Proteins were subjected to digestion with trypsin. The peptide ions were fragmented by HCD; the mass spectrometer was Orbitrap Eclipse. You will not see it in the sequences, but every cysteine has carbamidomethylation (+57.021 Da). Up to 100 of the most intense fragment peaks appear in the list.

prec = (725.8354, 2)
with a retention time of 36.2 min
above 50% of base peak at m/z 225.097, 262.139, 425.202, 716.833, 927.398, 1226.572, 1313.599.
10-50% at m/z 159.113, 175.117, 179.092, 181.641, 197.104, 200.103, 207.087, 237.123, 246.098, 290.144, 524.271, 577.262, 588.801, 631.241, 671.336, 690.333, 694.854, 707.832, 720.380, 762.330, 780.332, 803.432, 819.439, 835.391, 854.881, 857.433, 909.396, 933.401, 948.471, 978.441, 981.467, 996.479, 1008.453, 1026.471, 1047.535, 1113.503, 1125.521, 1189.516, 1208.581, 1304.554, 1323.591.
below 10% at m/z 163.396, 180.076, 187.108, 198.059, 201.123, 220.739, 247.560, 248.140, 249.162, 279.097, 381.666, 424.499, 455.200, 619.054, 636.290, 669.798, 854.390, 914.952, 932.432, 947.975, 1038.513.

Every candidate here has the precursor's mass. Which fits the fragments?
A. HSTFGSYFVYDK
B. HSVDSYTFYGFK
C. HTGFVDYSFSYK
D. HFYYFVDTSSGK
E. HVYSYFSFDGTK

Select A (HSTFGSYFVYDK). Looking at matched b and y ions, we get 14 for A, 4 for B, 5 for C, 2 for D and 2 for E.

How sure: 0.99
Peaks accounted for: {"y2": 262.139, "y3": 425.202, "y4": 524.271, "y5": 671.336, "y8": 978.441, "y9": 1125.521, "y10": 1226.572, "y11": 1313.599, "b2": 225.097, "b7": 780.332, "b8": 927.398, "b9": 1026.471, "b10": 1189.516, "b11": 1304.554, "b2-18": 207.087, "b4-18": 455.200, "b7-18^2+": 381.666, "b8-18": 909.396, "b9-18": 1008.453, "a2": 197.104, "p-18^2+": 716.833, "internal-YD": 279.097}